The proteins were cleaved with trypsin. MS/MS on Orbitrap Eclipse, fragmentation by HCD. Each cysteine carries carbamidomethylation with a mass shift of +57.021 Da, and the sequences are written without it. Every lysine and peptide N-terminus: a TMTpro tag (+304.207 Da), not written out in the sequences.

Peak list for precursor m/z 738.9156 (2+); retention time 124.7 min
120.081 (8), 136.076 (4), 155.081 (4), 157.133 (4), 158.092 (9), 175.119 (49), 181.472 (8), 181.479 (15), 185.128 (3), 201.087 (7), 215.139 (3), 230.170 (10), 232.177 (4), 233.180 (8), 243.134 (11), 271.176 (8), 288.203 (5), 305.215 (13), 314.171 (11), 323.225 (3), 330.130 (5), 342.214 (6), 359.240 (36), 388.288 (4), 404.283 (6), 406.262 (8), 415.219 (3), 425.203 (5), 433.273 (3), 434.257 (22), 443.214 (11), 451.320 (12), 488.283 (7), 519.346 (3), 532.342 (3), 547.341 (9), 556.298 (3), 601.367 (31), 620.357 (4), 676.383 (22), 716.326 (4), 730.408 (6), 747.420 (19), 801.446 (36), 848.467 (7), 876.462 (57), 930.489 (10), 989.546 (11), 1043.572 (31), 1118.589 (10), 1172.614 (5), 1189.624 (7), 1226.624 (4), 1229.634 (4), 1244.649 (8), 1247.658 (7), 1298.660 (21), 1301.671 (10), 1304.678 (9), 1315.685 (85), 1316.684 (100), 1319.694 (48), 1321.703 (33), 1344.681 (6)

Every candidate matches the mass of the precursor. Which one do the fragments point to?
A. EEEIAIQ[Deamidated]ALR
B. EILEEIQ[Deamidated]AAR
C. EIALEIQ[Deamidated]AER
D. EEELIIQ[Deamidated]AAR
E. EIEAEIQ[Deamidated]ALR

The answer is EIEAEIQ[Deamidated]ALR, option E. Matching the b and y ions to the spectrum gives 11 for A, 5 for B, 5 for C, 3 for D and 17 for E.

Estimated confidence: confident
Ions assigned:
157.13: internal-AL-CO
158.09: y1-NH3
175.12: y1
185.13: internal-AL
201.09: internal-EA
215.14: internal-IE-CO
243.13: internal-IE
271.18: y2-NH3
288.20: y2
305.22: tag ion
314.17: internal-IEA
330.13: internal-EAE
342.21: y3-NH3
359.24: y3
406.26: a1
434.26: b1
443.21: internal-IEAE
488.28: y4
519.35: a2
547.34: b2
601.37: y5
676.38: b3
730.41: y6
747.42: b4
801.45: y7
848.47: a5
876.46: b5
930.49: y8
989.55: b6
1043.57: y9
1118.59: b7
1189.62: b8